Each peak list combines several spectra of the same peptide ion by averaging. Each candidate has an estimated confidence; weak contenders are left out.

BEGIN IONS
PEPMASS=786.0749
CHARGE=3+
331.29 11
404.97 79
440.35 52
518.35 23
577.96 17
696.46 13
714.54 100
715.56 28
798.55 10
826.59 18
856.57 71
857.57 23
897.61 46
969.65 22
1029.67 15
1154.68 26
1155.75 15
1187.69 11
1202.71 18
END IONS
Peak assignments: 518.35 = y4, 714.54 = y6, 856.57 = y8, 1202.71 = y12, 826.59 = b9, 897.61 = b10, 1154.68 = b13, 577.96 = b13^2, 696.46 = y6-H2O, 404.97 = b9-H2O^2, 440.35 = b10-H2O^2, 798.55 = a9, 857.57 = y8 isotope, 1155.75 = b13 isotope
Candidates, best first:
* RALAAAANSAAGESSTAAAPVLEEK (prob. 0.90)
Modifications: none
Molecular formula: C98H166N30O37
Theoretical neutral mass: 2355.2030 Da
Matched intensity: 86%
Bonds covered: 6 of 24

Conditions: organism=Zea mays. The fragmentation method was HCD. Expect fragment mass errors of up to 0.5 m/z.